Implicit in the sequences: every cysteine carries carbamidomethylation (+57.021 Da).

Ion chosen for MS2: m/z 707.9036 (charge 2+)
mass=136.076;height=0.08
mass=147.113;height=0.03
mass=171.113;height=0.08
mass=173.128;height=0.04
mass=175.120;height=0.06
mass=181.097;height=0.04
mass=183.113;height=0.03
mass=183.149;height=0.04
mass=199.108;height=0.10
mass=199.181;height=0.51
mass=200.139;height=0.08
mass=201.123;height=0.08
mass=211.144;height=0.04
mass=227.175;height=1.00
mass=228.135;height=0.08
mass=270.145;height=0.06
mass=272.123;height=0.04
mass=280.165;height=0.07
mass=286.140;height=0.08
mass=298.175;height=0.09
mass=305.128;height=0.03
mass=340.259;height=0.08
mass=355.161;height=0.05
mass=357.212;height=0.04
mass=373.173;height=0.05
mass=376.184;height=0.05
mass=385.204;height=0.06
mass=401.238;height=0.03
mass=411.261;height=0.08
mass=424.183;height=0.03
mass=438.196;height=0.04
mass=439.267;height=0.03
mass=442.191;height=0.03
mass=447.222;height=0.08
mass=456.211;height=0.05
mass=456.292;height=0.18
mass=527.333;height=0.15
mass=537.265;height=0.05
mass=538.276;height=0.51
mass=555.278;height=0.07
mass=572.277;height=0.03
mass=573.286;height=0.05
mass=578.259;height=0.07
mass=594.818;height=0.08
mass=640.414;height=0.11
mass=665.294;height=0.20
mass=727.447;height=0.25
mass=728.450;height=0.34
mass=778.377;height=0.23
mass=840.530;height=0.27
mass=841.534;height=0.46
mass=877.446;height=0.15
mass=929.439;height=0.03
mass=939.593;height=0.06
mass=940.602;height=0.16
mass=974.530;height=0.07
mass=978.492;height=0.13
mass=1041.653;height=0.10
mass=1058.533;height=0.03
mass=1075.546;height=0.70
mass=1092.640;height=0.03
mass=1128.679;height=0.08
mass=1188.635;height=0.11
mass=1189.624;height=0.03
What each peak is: 147.113 [y1 +K] | 376.184 [y3 +ND] | 447.222 [y4 +A] | 578.259 [y5 +M] | 665.294 [y6 +S] | 778.377 [y7 +L] | 877.446 [y8 +V] | 978.492 [y9 +T] | 1075.546 [y10 +P] | 538.276 [y10(2+)] | 1188.635 [y11 +L] | 594.818 [y11(2+)] | 227.175 [b2 +LL] | 340.259 [b3 +L] | 199.181 [a2] | 171.113 [internal-PT-CO] | 173.128 [internal-TV-CO] | 181.097 [internal-PT-H2O] | 183.113 [internal-TV-H2O] | 183.149 [internal-LP-CO] | 199.108 [internal-PT] | 201.123 [internal-TV] | 211.144 [internal-LP] | 280.165 [internal-PTV-H2O] | 298.175 [internal-PTV] | 401.238 [internal-TVLS] | 411.261 [internal-LPTV]
Suggested sequence: LLLPTVLSMANDK
How sure: 99%
Other possibilities: none
Modifications: none
Mass error: +1.8 ppm
Backbone bonds with an ion: 10 of 12
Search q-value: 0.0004
Protein's organism: Psylliodes chrysocephalus

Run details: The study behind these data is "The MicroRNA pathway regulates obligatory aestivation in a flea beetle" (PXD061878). organism=Psylliodes chrysocephalus. Experimental condition: material: whole body, adult females (pool of 4). Digestion enzyme: trypsin. Instrument: Q Exactive, HCD.